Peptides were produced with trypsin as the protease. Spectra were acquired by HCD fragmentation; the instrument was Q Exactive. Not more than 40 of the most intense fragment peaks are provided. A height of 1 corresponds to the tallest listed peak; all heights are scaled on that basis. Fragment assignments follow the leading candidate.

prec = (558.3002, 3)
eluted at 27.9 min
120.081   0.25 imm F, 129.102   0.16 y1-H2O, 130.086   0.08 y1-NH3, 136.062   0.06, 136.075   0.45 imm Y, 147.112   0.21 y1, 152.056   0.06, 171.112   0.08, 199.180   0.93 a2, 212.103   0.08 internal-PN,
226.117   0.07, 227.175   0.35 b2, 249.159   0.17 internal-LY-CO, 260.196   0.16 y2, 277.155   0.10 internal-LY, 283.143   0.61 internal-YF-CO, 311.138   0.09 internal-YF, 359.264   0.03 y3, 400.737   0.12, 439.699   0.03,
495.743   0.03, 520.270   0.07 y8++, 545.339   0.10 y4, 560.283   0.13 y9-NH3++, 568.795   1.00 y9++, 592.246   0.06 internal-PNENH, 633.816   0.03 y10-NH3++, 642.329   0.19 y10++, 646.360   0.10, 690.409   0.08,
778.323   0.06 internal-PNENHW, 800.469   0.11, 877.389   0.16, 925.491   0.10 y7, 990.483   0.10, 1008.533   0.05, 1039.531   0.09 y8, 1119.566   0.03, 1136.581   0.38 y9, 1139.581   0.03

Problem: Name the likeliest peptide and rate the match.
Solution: LLYFPNENHWVLK [firm, 99%]